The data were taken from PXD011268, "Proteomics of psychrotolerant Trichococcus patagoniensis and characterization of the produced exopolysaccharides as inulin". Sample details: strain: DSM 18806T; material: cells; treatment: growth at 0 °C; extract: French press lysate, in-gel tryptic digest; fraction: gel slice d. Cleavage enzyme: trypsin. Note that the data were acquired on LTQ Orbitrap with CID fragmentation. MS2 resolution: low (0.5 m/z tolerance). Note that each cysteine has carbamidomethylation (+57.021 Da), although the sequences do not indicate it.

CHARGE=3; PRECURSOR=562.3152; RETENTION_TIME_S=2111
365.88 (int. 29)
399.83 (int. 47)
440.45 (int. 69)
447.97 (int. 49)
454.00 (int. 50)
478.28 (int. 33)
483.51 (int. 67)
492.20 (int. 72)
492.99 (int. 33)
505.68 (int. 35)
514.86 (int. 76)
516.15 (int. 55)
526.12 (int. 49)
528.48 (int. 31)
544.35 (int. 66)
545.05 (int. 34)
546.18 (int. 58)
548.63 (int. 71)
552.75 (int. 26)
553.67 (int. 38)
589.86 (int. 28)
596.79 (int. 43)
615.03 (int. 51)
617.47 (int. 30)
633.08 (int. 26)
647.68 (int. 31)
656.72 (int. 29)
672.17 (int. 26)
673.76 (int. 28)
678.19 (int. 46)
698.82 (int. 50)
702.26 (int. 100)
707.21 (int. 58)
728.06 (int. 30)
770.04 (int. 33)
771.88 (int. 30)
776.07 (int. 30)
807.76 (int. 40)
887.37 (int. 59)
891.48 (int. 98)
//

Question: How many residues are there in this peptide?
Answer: 16 residues in total.

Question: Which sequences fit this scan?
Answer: {"AAEQKAAQNALESLIK": "99%"}

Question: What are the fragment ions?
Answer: [(399.83, "b8++"), (492.20, "b10++"), (548.63, "b11++"), (656.72, "b13++"), (702.26, "y6"), (707.21, "y13++"), (770.04, "b15++"), (771.88, "y14++"), (807.76, "y15++"), (887.37, "y8")]

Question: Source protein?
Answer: Ribonuclease 3 (rnc, A0A2T5IAF0), residues 214 to 229.

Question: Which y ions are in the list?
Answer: y6, y8, y13, y14 and y15.